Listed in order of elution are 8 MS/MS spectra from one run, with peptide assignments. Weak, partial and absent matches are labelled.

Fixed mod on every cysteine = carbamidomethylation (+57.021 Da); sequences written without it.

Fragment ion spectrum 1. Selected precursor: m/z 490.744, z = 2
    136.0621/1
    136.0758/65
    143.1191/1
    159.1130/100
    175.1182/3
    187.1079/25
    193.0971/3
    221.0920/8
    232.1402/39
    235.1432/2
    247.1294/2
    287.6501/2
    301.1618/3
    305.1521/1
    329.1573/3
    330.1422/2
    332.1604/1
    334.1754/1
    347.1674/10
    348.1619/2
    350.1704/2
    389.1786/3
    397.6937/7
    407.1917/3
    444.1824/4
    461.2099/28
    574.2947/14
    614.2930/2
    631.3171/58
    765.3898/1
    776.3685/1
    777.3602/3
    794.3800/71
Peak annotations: y1 +R 175.12; y2 +G 232.14; y3 +N(+0.98) 347.17; y4 +N 461.21; y5 +I 574.29; y5 2+ 287.65; y6 +G 631.32; y7 +Y 794.38; y7 2+ 397.69; b2 +SV 187.11; b3 +Y 350.17; b4 +G 407.19; y3-H2O 329.16; y3-NH3 330.14; y4-NH3 444.18; y6-NH3 614.29; y7-NH3 777.36; b3-H2O 332.16; b4-H2O 389.18; a2 159.11; YG-CO internal 193.10; YG internal 221.09; YGI internal 334.18; immonium Y 136.08
Sequences that fit:
1) SVYGINN(+0.98)GR - 99%

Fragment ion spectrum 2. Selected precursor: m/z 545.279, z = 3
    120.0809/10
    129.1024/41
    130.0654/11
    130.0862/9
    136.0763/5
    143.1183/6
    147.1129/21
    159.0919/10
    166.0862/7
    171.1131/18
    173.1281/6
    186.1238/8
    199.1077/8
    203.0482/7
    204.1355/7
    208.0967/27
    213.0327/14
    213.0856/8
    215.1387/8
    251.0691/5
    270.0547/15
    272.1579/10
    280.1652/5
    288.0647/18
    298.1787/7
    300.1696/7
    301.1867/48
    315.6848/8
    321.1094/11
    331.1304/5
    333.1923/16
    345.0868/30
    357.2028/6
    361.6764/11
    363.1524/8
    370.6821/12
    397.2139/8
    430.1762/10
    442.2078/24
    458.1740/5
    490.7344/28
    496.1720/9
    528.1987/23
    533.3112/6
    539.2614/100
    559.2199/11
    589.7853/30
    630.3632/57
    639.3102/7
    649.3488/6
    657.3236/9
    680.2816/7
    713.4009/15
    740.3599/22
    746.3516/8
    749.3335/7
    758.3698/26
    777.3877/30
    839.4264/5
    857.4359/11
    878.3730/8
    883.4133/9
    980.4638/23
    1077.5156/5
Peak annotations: y1 +K 147.11; y2 +W 333.19; y4 +SL 533.31; y5 +P 630.36; y5 2+ 315.68; b7 657.32; b8 +T 758.37; b9 +V 857.44; y1-H2O 129.10; y1-NH3 130.09; y6-CH4SO 713.40; b7-H2O 639.31; b8-H2O 740.36; b8-H2O 2+ 370.68; b9-H2O 839.43; PSL-H2O internal 280.17; PSL internal 298.18; immonium W 159.09
Sequences that fit:
1) SGKPEGTTVM(+15.99)PSLWK - 99%
Termini: one end was not made by the enzyme

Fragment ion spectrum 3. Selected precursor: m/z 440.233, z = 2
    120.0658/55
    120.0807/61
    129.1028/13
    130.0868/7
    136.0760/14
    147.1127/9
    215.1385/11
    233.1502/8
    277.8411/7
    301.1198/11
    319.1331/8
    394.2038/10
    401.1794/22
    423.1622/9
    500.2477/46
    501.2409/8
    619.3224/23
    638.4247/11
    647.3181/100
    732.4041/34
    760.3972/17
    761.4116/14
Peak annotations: y1 +T 120.07; y2 +I 233.15; b3 +RED 401.18; b4 +V 500.25; b5 +F 647.32; b6 +I 760.40; y2-H2O 215.14; a5 619.32; a6 732.40; immonium F 120.08
Sequences that fit:
1) REDVFIT - 95%
Termini: one end was not made by the enzyme

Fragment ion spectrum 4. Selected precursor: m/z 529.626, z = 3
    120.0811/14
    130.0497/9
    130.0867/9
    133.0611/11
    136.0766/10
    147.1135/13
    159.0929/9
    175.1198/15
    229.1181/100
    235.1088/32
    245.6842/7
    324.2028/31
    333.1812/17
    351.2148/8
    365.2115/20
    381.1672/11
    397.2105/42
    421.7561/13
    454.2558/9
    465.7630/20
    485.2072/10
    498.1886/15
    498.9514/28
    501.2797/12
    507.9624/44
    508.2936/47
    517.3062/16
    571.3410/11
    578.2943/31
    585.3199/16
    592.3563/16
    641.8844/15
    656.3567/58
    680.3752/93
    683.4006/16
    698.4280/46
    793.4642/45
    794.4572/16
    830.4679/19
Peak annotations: y1 +R 175.12; y4 +QLT 517.31; y5 +Y 680.38; y6 +L 793.46; y7 2+ +H 465.76; y8 2+ +A 501.28; b5 585.32; b6 +A 656.36; b7 2+ +H 397.21; b6-CH4SO 592.36; prec-CH4SO 3+ 507.96; immonium Y 136.08; prec-CH4SO 3+ isotope 508.29
Sequences that fit:
1) M(+15.99)RPALAHLYQLTR with an M+1 precursor - 98%

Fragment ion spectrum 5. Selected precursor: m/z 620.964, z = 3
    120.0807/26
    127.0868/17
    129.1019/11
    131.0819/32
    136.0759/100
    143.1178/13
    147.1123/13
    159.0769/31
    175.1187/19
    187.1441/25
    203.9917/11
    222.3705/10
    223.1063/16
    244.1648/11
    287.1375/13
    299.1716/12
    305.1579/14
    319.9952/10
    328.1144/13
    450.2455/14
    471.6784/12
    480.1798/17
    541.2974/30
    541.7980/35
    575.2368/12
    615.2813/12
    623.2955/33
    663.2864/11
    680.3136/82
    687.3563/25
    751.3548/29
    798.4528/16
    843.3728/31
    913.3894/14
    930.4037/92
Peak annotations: y1 +R 175.12; y5 623.30; y6 +G 680.31; y7 +Y 843.37; y8 +S 930.40; y13 2+ 751.35; b2 +SA 159.08; y6-NH3 663.29; y8-NH3 913.39; a2 131.08; immonium Y 136.08
Sequences that fit:
1) SAVTIEDTISYGNGYNR with an M+1 precursor - 90%

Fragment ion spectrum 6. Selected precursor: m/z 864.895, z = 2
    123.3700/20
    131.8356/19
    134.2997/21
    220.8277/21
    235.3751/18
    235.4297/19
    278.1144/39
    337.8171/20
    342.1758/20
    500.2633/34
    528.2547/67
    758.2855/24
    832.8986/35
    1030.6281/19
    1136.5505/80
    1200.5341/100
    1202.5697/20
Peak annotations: y10 1200.53; b2 +YN 278.11; b4 +LH 528.25; a4 500.26
Sequences that fit:
1) YNLHPVDEYFAM(+15.99)GR with an M+1 precursor - 60%

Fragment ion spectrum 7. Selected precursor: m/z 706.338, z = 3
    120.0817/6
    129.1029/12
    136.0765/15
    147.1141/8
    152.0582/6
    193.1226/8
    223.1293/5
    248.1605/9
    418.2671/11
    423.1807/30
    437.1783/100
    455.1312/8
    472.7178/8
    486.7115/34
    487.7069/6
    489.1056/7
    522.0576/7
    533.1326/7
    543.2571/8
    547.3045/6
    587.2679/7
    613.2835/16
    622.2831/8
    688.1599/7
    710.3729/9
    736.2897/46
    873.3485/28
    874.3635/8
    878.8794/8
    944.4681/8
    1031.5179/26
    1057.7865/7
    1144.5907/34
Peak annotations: y1 +K 147.11; y2 +T 248.16; y4 +GL 418.27; y5 +E 547.30; y6 +Y 710.37; y8 +AY 944.47; y9 +S 1031.52; y10 +I 1144.59; b6 736.29; b7 +H 873.35; b7 2+ 437.18; b8 2+ +V 486.71; b9 2+ +I 543.26; b11 2+ +SA 622.28; y1-H2O 129.10; b11-H2O 2+ 613.28; immonium Y 136.08
Sequences that fit:
1) DRGEYDHVISAYYEGLTK with an M+1 precursor - 99%

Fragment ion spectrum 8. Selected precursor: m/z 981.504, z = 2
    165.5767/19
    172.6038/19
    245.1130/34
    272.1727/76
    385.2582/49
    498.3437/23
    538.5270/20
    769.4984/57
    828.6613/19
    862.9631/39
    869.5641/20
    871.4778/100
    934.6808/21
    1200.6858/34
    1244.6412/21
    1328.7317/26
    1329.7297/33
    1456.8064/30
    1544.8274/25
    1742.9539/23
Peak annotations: y2 +PR 272.17; y3 +L 385.26; y4 +L 498.34; y7 +GTL 769.50; y10 +NW(+31.99)V 1200.69; y11 +Q 1328.73; y12 +Q 1456.81; y15 2+ +PTS 871.48; y15-NH3 2+ 862.96; y11 isotope 1329.73
Sequences that fit:
1) GYPTSQQNW(+31.99)VGTLLLPR - 85%

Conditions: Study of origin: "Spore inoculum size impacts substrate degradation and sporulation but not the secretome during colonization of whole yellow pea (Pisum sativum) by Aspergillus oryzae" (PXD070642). Species listed for the study: Lathyrus oleraceus and Aspergillus oryzae RIB40. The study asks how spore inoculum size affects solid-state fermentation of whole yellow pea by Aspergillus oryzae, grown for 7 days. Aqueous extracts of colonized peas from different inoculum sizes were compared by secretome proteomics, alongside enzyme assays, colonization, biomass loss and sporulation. Aqueous extracts of colonized peas; SDC lysis, TCEP/CAA reduction-alkylation, Lys-C/trypsin digestion, C18 cleanup; nanoLC C18 85 min gradient, Orbitrap Exploris 480 DDA HCD, technical triplicates. Conditions of this sample: material: aqueous extract of colonized pea; time: 7 days; medium: whole yellow pea (solid-state fermentation). Protein digestion was performed with trypsin. The mass spectrometer was Orbitrap Exploris 480.